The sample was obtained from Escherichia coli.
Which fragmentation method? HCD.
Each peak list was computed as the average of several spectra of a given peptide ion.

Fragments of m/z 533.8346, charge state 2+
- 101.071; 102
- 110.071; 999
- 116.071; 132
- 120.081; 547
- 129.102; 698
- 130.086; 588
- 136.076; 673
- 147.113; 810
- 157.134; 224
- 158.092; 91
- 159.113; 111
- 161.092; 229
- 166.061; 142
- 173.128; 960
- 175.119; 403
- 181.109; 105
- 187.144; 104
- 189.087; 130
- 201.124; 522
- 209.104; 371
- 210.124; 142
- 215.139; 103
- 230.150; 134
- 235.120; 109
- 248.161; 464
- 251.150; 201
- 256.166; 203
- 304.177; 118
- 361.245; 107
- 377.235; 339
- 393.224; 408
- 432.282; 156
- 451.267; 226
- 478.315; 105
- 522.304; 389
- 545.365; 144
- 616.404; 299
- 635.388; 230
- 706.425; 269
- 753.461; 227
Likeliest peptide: SLIHALALTK [0.99]
Formula: C49H87N13O13; Calculated monoisotopic mass: 1065.6546 Da; Intensity explained: 74%; Species: Escherichia coli
Peak assignments:
- 101.071; 102 [unknown]
- 110.071; 999 [H immonium]
- 116.071; 132 [unknown]
- 120.081; 547 [unknown]
- 129.102; 698 [y1-H2O]
- 130.086; 588 [y1-NH3]
- 136.076; 673 [unknown]
- 147.113; 810 [y1]
- 157.134; 224 [unknown]
- 158.092; 91 [unknown]
- 159.113; 111 [unknown]
- 161.092; 229 [unknown]
- 166.061; 142 [unknown]
- 173.128; 960 [a2]
- 175.119; 403 [unknown]
- 181.109; 105 [internal HA-CO]
- 187.144; 104 [internal LT-CO]
- 189.087; 130 [unknown]
- 201.124; 522 [b2]
- 209.104; 371 [internal HA]
- 210.124; 142 [unknown]
- 215.139; 103 [internal LT]
- 230.150; 134 [y2-H2O]
- 235.120; 109 [unknown]
- 248.161; 464 [y2]
- 251.150; 201 [internal IH]
- 256.166; 203 [internal ALA]
- 304.177; 118 [unknown]
- 361.245; 107 [y3]
- 377.235; 339 [y7(2+)]
- 393.224; 408 [internal HALA]
- 432.282; 156 [y4]
- 451.267; 226 [b4]
- 478.315; 105 [unknown]
- 522.304; 389 [b5]
- 545.365; 144 [y5]
- 616.404; 299 [y6]
- 635.388; 230 [b6]
- 706.425; 269 [b7]
- 753.461; 227 [y7]